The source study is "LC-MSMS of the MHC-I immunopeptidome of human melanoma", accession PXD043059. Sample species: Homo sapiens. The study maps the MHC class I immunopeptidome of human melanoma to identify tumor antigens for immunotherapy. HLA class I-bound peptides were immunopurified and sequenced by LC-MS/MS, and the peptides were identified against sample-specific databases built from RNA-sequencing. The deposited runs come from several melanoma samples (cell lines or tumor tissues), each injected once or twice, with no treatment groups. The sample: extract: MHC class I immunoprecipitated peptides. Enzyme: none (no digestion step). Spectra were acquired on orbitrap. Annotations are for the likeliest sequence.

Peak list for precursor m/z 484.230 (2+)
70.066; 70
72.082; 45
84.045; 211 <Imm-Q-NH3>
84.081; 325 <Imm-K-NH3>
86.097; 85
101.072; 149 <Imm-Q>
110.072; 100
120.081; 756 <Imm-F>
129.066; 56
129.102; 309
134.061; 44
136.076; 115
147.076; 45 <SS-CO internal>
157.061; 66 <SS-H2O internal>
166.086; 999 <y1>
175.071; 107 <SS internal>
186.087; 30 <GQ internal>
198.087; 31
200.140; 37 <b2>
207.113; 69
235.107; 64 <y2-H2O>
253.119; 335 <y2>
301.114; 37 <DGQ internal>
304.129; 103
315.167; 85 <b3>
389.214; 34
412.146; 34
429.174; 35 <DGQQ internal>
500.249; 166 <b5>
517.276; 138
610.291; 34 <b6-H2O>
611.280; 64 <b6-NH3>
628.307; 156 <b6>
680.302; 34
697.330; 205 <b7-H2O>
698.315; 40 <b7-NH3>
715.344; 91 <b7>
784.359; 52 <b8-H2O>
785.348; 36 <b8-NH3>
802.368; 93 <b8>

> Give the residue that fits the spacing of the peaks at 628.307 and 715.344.
The spacing comes out at 87.037. That corresponds to serine (S), residue mass 87.032.

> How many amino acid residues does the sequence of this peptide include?
9 residues.

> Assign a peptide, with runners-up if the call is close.
1. KADGQQSSF	0.99

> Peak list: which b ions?
b2, b3, b5, b6, b7 and b8.

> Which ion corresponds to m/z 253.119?
The signal at m/z 253.119 corresponds to y2, namely the last 2 residues (SF), charge 1+.

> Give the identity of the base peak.
m/z 166.086 is assigned as y1, that is, the last residue (F), charge 1+.

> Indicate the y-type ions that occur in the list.
y1 and y2.